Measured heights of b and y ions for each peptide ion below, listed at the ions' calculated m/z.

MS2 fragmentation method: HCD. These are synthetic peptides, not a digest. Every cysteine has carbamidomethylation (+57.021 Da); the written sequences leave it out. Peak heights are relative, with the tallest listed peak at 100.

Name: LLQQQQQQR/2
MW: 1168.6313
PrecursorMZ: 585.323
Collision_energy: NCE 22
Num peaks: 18
175.119 10 y1
227.175 19 b2
303.178 14 y2
344.180 1 y5++
355.234 21 b3
408.210 2 y6++
431.236 18 y3
472.239 100 y7++
483.293 10 b4
528.781 20 y8++
559.295 25 y4
611.351 11 b5
687.353 25 y5
739.410 8 b6
815.412 35 y6
867.468 6 b7
943.470 24 y7
995.527 5 b8

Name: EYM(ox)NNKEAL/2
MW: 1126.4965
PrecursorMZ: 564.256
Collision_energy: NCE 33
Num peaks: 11
132.102 100 y1
203.139 48 y2
293.113 11 b2
440.149 5 b3
460.277 21 y4
574.320 13 y5
688.362 24 y6
796.329 5 b6
835.398 23 y7
925.372 9 b7
996.409 8 b8

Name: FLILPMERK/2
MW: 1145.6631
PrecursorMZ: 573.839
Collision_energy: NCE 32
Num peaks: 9
147.113 74 y1
261.160 70 b2
330.679 9 y5++
374.244 33 b3
387.221 14 y6++
443.763 8 y7++
660.350 100 y5
773.434 37 y6
886.518 54 y7

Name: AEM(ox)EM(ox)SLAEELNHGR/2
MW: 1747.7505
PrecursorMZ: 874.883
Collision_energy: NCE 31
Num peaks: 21
175.119 6 y1
201.087 15 b2
232.140 31 y2
348.122 17 b3
369.199 30 y3
477.165 15 b4
483.242 31 y4
596.326 34 y5
624.200 7 b5
636.804 6 y11++
701.325 4 y12++
711.232 4 b6
725.369 35 y6
774.843 7 y13++
854.411 51 y7
895.354 4 b8
925.449 100 y8
1038.533 32 y9
1125.565 67 y10
1272.600 13 y11
1401.643 7 y12

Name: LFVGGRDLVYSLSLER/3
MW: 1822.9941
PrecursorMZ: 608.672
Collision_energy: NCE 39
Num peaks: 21
175.119 65 y1
261.160 41 b2
304.162 7 y2
417.246 10 y3
504.278 46 y4
617.362 25 y5
630.372 2 b6
704.394 50 y6
732.894 47 y13++
745.399 20 b7
782.428 100 y14++
855.962 25 y15++
858.483 15 b8
867.457 42 y7
957.552 13 b9
966.525 13 y8
1079.609 8 y9
1120.615 2 b10
1194.636 7 y10
1207.647 2 b11
1407.763 2 y12

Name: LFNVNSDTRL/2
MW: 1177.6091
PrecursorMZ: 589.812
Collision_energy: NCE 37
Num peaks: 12
132.102 3 y1
261.160 38 b2
288.203 4 y2
375.203 25 b3
389.251 100 y3
474.271 1 b4
504.278 5 y4
591.310 22 y5
705.353 77 y6
804.421 37 y7
918.464 83 y8
1065.532 13 y9

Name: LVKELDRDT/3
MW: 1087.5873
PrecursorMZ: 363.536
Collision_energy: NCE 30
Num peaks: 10
120.066 6 y1
213.160 2 b2
391.194 15 y3
438.725 48 y7++
470.297 3 b4
488.259 11 y8++
506.221 23 y4
619.305 35 y5
748.347 100 y6
876.442 8 y7

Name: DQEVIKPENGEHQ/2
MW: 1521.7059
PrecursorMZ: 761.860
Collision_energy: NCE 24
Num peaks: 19
147.076 16 y1
244.093 26 b2
284.135 29 y2
373.135 53 b3
469.720 4 y8++
472.204 70 b4
575.796 13 y10++
584.242 5 y5
585.288 35 b5
640.318 26 y11++
688.826 67 b12++
704.347 50 y12++
810.338 100 y7
938.433 58 y8
1051.517 38 y9
1150.585 13 y10
1239.585 20 b11
1279.628 5 y11
1376.644 6 b12

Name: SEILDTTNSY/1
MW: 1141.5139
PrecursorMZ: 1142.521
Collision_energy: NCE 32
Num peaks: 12
182.081 1 y1
217.082 80 b2
269.113 5 y2
330.166 100 b3
383.156 9 y3
443.250 23 b4
484.204 3 y4
558.277 16 b5
585.251 5 y5
659.325 11 b6
813.362 2 y7
961.447 2 b9